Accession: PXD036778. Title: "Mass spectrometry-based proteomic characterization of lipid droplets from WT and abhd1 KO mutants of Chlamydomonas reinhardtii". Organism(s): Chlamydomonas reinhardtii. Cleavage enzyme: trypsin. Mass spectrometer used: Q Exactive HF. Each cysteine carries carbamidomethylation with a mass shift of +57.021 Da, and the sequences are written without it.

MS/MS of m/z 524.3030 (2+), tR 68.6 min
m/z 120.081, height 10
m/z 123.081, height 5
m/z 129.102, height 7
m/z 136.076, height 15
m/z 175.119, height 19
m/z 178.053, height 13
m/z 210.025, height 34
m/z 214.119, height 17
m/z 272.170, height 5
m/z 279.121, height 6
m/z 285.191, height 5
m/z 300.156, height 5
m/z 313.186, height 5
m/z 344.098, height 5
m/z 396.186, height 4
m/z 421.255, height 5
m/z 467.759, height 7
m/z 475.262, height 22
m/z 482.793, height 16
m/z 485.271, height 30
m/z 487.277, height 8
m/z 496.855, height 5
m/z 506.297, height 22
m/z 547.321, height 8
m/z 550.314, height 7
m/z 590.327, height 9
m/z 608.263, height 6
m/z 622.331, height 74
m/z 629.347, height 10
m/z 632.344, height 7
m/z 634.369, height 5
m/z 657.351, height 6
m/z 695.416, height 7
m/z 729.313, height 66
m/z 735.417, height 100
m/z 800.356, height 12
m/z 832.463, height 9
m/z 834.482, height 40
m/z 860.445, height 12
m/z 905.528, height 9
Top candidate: AAAVLFSNVR [99%]
Mods: none | Calculated monoisotopic mass: 1046.5873 Da | Error: +4.0 ppm | Explained intensity: 46% | Bond coverage: 6 of 9 | Protein: dolichyl-phosphate beta-glucosyltransferase (CHLRE_16g652850v5, A0A2K3CSY8) | Residues: 256-265 | Observed mass: 1046.591 Da | Residues the ladder does not order: S7-V9
Fragment matches:
175.119,y1
475.262,y4
622.331,y5
735.417,y6
834.482,y7
905.528,y8
214.119,b3
313.186,b4
285.191,a4
120.081,imm F